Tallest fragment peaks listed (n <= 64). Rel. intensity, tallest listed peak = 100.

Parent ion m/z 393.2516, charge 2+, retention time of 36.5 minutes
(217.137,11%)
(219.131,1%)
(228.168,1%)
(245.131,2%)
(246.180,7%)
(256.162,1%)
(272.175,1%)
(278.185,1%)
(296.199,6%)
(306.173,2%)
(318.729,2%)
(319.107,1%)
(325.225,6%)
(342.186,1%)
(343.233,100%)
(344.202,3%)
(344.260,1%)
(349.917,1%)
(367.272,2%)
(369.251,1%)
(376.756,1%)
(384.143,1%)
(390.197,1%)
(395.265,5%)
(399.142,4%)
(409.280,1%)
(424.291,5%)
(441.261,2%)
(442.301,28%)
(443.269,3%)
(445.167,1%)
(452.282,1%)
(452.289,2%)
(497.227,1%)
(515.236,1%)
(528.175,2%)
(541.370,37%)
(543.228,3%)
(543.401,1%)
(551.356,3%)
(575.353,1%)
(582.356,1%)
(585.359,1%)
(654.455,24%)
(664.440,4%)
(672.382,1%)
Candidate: MIVVPVK (confidence 0.99)
Precursor error: +0.7 ppm
Intensity explained: 83%
Measured neutral mass: 784.489 Da
Order not shown by the fragments: V6-K7
Peak labels:
246.180,y2 +VK
343.233,y3 +P
442.301,y4 +V
541.370,y5 +V
654.455,y6 +I
245.131,b2 +MI
344.202,b3 +V
443.269,b4 +V
228.168,y2-H2O
325.225,y3-H2O
424.291,y4-H2O
217.137,a2
296.199,int. VVP
395.265,int. VVPV
409.280,int. IVVP

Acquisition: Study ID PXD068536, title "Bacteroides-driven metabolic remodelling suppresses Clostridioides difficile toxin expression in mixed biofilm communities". Origin (species): Phocaeicola dorei CL02T00C15. Digestion enzyme: trypsin. Instrument of acquisition: timsTOF Pro.